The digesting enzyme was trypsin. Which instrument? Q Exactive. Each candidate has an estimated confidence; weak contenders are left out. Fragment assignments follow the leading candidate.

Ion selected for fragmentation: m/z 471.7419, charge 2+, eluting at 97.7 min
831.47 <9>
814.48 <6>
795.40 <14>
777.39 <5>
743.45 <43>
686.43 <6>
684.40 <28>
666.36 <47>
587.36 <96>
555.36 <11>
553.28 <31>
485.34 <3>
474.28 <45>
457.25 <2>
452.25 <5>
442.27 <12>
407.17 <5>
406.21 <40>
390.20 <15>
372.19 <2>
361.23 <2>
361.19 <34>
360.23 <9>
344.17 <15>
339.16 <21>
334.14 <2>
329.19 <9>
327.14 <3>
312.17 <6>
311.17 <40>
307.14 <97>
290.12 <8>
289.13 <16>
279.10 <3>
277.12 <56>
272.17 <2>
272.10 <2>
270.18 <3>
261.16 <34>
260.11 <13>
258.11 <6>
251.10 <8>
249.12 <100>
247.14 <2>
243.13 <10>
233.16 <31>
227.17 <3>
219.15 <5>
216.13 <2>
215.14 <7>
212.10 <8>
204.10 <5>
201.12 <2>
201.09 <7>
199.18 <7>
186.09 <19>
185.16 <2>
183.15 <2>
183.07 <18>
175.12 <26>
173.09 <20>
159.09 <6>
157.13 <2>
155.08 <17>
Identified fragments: a2 249.12, int. VCG 260.11, b2 277.12, y3-H2O 289.13, y3-NH3 290.12, y3 307.14, int. LFV 360.23, b3-H2O 372.19, b3 390.20, y4 406.21, int. FVCG 407.17, y5 553.28, y6 666.36, y7-H2O 777.39, y7 795.40
Assignment: FELFVCGK (confidence 95%)
Chemical formula: C45H67N9O11S
Theoretical neutral mass: 941.4681 Da
Mass error: +1.2 ppm
Share of listed intensity explained: 41%
Cleavages seen: 5 of 7
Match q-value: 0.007
Observed mass: 941.469 Da